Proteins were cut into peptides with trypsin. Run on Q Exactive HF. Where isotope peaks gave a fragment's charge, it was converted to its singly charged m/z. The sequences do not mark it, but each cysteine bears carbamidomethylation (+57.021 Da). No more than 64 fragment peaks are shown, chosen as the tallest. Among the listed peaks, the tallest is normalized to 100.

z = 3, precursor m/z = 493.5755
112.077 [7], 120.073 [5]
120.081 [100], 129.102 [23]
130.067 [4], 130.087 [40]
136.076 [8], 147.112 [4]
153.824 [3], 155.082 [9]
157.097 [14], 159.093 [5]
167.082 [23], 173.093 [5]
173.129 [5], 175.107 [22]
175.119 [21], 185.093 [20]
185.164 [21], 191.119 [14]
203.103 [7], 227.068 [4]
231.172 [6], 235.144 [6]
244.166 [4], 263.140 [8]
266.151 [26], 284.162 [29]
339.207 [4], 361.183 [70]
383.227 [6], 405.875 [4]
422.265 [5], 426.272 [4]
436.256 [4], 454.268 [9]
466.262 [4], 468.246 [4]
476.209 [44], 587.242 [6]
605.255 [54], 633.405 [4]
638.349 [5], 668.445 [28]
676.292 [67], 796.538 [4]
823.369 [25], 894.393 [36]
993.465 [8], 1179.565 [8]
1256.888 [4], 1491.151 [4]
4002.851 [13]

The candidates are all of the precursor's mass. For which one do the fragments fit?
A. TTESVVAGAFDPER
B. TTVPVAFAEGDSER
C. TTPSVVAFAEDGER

TTPSVVAFAEDGER, listed as C.

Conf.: almost certain
Annotation:
| m/z | ion |
|---|---|
| 120.081 | immonium F |
| 175.107 | a2 |
| 175.119 | y1 |
| 185.093 | b2-H2O |
| 203.103 | b2 |
| 266.151 | internal PSV-H2O |
| 284.162 | internal PSV |
| 361.183 | y3 |
| 383.227 | internal PSVV |
| 454.268 | internal PSVVA |
| 468.246 | b5-H2O |
| 476.209 | y4 |
| 587.242 | y5-H2O |
| 605.255 | y5 |
| 638.349 | b7-H2O |
| 676.292 | y6 |
| 823.369 | y7 |
| 894.393 | y8 |
| 993.465 | y9 |
| 1179.565 | y11 |